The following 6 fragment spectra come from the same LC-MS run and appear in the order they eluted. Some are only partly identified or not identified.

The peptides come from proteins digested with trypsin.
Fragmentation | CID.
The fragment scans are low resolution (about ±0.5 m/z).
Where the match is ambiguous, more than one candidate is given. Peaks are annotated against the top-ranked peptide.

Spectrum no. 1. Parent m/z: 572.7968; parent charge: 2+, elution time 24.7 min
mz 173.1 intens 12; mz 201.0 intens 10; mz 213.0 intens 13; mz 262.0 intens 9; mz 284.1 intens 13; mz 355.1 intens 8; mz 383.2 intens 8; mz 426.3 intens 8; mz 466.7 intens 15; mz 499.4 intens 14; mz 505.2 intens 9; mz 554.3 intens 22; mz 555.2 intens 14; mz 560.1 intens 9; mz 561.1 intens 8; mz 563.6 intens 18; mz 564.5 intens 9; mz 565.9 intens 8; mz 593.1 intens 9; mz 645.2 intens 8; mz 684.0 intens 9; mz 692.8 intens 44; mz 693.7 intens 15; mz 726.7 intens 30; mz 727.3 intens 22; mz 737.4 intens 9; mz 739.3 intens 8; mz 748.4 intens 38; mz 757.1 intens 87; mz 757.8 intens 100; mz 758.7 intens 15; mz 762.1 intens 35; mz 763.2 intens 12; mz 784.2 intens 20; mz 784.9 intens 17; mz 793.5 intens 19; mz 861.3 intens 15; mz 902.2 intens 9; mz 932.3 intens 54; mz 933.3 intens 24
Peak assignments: y6 at 762.1 | y7 at 861.3 | y8 at 932.3 | y8(2+) at 466.7 | b2 at 213.0 | b3 at 284.1 | b4 at 383.2 | b7-H2O at 737.4 | a4 at 355.1 | a7 at 727.3 | p-H2O(2+) at 563.6 | y6 M+1 at 763.2 | y8 M+1 at 933.3
Candidate: VLAVN(deam)QENEK, very low; or VLAVNQ(deam)ENEK, very low; or VLAVNQEN(deam)EK, very low
Same sequence; the site is what is uncertain.
Observed mass: 1143.579 Da

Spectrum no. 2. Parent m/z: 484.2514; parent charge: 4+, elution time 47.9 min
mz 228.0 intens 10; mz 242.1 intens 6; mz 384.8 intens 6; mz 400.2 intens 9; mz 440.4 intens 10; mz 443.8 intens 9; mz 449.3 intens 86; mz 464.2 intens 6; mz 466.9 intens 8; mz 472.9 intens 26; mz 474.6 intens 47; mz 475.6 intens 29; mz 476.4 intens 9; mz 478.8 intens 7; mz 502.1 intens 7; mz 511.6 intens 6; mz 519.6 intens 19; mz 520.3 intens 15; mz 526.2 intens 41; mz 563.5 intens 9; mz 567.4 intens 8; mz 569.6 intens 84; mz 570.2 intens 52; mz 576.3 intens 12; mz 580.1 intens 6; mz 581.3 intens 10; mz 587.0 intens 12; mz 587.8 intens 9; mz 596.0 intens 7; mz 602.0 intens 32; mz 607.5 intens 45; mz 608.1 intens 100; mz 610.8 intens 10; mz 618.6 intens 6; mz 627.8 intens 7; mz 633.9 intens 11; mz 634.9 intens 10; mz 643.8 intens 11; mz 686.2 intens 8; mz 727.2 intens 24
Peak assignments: y7 at 686.2 | y11(2+) at 519.6 | y12(2+) at 576.3 | y12(3+) at 384.8 | y13(2+) at 627.8 | y16(3+) at 526.2 | y17(3+) at 569.6 | y18(3+) at 608.1 | b2 at 228.0 | b5 or y12-H2O(2+) at 567.4
Candidate: INMAHLCIAGSHAVNGVAR, high
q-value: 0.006
Observed mass: 1932.976 Da

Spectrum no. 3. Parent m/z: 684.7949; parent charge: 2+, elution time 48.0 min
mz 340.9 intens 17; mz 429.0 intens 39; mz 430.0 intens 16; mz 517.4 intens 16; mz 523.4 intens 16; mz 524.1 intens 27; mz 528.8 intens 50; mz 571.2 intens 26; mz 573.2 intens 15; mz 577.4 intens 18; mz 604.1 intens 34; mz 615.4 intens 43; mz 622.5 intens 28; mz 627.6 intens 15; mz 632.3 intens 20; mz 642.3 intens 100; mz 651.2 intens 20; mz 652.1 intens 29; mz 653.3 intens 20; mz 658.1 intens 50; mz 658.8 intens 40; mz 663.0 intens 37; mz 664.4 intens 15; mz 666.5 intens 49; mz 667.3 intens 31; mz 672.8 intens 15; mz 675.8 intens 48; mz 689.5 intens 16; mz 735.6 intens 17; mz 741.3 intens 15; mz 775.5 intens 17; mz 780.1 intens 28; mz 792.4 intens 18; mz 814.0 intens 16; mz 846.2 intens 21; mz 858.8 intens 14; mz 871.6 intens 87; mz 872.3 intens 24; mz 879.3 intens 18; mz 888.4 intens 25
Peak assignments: y5 at 652.1 | y6 at 780.1 | y7 at 879.3 | y10(2+) at 627.6 | b3-H2O at 340.9 | b7-H2O at 846.2 | p-H2O(2+) at 675.8
Candidate: NN(deam)EMVQFNTDR, very low; or N(deam)NEMVQFNTDR, very low
Same sequence; the site is what is uncertain.
Observed mass: 1367.575 Da

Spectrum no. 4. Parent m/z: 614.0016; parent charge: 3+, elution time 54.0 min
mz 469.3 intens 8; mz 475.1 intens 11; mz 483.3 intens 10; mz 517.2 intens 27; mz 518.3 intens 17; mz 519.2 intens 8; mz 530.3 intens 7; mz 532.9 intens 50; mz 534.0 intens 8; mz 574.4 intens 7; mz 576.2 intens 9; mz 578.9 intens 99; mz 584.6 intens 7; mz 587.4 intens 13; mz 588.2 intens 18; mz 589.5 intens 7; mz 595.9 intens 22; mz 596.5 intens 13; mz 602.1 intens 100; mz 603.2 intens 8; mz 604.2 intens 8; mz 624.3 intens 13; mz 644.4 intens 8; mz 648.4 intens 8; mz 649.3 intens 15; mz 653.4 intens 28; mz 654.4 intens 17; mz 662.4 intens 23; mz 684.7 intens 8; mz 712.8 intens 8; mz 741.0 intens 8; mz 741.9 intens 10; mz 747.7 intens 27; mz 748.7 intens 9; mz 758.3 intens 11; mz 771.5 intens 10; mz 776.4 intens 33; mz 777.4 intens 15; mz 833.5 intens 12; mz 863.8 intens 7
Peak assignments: y4 at 517.2 | y5 at 588.2 | y7 at 776.4 | y16(2+) at 863.8 | b9(2+) at 483.3 | b10(2+) at 532.9 | b13(2+) at 662.4 | b14(2+) at 712.8 | b16(2+) at 833.5 | y7-H2O at 758.3 | b6-H2O at 624.3 | b11(2+) or y16(3+) at 576.2 | y7 M+1 at 777.4
Candidate: LSQ(deam)QIASHVVSTATQLR, low; or LSQQ(deam)IASHVVSTATQLR, low
Same sequence; the site is what is uncertain.
Observed mass: 1838.983 Da

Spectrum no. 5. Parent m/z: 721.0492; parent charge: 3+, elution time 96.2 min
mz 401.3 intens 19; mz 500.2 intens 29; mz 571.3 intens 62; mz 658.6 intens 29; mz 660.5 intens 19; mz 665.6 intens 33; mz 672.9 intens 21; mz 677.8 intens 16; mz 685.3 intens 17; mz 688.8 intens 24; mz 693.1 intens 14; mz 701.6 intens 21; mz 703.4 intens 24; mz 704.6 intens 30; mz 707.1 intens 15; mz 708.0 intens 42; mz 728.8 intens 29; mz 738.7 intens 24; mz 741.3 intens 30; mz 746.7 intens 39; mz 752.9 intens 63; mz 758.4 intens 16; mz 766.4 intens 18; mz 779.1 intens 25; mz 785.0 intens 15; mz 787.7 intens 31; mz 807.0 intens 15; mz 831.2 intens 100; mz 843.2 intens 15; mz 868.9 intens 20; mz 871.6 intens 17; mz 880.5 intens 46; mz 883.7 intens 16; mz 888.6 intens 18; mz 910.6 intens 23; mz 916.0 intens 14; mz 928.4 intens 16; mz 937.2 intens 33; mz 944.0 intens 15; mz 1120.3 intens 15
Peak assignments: y5 at 571.3 | y7 at 741.3 | y8 at 888.6 | y13(2+) at 672.9 | y15(2+) at 787.7 | y16(2+) at 831.2 | y18(2+) at 916.0 | b5 at 500.2 | b19(2+) at 937.2 | y3 or b4 at 401.3 | y17(2+) or b18(2+) at 880.5
Candidate: DLTAVSNN(deam)AGVDNFGLGLLLR picked at isotope +1, very low; or DLTAVSN(deam)NAGVDNFGLGLLLR picked at isotope +1, very low
Observed mass: 2160.126 Da (M+1 peak)

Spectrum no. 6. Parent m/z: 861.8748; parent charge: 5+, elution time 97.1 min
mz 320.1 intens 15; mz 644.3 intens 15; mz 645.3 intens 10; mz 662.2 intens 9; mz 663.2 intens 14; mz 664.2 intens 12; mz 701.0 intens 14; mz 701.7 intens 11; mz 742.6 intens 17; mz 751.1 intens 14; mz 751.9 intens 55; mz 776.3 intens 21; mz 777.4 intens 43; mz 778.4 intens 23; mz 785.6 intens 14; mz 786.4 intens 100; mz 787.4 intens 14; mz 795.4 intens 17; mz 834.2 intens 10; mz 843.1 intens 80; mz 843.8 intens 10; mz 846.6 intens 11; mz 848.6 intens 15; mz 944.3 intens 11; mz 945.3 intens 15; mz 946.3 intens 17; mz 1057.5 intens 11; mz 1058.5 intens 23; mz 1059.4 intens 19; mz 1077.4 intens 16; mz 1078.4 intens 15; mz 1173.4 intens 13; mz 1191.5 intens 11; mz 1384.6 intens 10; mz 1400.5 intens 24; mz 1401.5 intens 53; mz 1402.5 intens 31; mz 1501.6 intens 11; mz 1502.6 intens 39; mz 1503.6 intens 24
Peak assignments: -
Candidate: not identified
Observed mass: 4304.338 Da